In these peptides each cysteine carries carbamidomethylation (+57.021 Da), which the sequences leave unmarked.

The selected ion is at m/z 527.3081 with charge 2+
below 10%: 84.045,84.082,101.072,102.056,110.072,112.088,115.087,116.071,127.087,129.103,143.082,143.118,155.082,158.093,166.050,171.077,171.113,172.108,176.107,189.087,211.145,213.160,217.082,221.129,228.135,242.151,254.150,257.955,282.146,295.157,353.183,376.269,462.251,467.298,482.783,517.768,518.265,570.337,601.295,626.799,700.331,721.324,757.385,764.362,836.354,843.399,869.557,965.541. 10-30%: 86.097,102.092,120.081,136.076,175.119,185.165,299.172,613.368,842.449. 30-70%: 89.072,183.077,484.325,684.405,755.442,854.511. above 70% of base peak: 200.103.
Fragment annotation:
84.045 → E-H2O immonium
86.097 → L/I immonium
101.072 → Q immonium
102.056 → E immonium
112.088 → R-NH3 immonium
115.087 → int. AA-CO
143.082 → int. AA
143.118 → int. VA-CO
158.093 → y1-NH3
171.113 → int. VA
172.108 → a2
175.119 → y1
183.077 → b2-NH3
185.165 → int. LV-CO
200.103 → b2
211.145 → int. PL
213.160 → int. LV
228.135 → int. QV
242.151 → int. VAA
282.146 → b3-NH3
299.172 → b3
353.183 → b4-NH3
467.298 → y4-NH3
482.783 → y9-H2O 2+
484.325 → y4
613.368 → y5
684.405 → y6
755.442 → y7
854.511 → y8
965.541 → y9-NH3
Likeliest peptide: AQVAAEPLVR
Match probability: 0.99
Not ruled out: none
Mods: none; Calculated mass: 1052.5978 Da; Precursor error: +3.6 ppm; Backbone bonds with an ion: 6 of 9; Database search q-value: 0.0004; Protein match: GDP-L-fucose synthase (fcl, A0A0S4KVE8); Species: Candidatus Nitrospira; Measured neutral mass: 1052.602 Da; Stretches of unproven order: A1-Q2, P7-V9

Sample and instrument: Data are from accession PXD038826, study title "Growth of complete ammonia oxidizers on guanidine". The sample was obtained from Candidatus Nitrospira inopinata. The peptides result from digestion with trypsin. The measurements used Q Exactive HF as the mass spectrometer and HCD for fragmentation.